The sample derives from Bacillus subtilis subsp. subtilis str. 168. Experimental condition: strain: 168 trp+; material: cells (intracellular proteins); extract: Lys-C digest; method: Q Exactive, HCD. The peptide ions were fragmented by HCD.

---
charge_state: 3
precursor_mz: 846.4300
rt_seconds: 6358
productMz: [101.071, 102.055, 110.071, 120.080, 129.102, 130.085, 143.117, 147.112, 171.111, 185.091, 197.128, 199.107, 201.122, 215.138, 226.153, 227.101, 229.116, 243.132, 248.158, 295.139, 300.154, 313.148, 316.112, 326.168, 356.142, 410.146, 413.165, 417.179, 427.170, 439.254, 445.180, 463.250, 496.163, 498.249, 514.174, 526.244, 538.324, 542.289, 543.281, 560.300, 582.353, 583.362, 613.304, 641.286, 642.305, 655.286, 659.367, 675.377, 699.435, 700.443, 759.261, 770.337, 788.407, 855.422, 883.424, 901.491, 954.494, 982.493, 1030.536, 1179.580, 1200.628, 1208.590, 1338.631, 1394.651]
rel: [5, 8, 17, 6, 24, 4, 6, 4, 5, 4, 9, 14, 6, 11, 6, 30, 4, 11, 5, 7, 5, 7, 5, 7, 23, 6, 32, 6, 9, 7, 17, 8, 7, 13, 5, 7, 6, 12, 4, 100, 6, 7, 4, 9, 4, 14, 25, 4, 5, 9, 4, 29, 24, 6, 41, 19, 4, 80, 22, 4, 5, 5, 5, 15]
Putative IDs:
  GYSHPVEIVPEEGIEIEVPSQTK, 99%
Error: -0.6 ppm
Share of listed intensity explained: 85%
Bond coverage: 15 of 22
Source protein: Large ribosomal subunit protein uL6 (rplF, P46898)
Position in protein: 109-131
Precursor neutral mass: 2536.268 Da
Explained peaks:
| m/z | ion |
|---|---|
| 147.112 | y1 +K |
| 248.158 | y2 +T |
| 463.250 | y4 +SQ |
| 560.300 | y5 +P |
| 659.367 | y6 +V |
| 788.407 | y7 +E |
| 901.491 | y8 +I |
| 1030.536 | y9 +E |
| 1200.628 | y11 +GI |
| 445.180 | b4 |
| 770.337 | b7 +PVE |
| 883.424 | b8 +I |
| 982.493 | b9 +V |
| 1208.590 | b11 +PE |
| 1394.651 | b13 +EG |
| 129.102 | y1-H2O |
| 130.085 | y1-NH3 |
| 542.289 | y5-H2O |
| 427.170 | b4-H2O |
| 954.494 | a9 |
| 143.117 | internal GI-CO |
| 171.111 | internal GI |
| 185.091 | internal PS |
| 197.128 | internal PV |
| 199.107 | internal PE-CO |
| 201.122 | internal VE-CO |
| 215.138 | internal EI-CO |
| 227.101 | internal PE |
| 229.116 | internal VE |
| 243.132 | internal EI |
| 295.139 | internal PSQ-H2O |
| 300.154 | internal EGI |
| 313.148 | internal PSQ |
| 316.112 | internal EEG |
| 326.168 | internal PVE |
| 356.142 | internal PEE |
| 413.165 | internal PEEG |
| 439.254 | internal PVEI |
| 526.244 | internal PEEGI |
| 655.286 | internal PEEGIE |
| 101.071 | imm(Q) |
| 102.055 | imm(E) |
| 110.071 | imm(H) |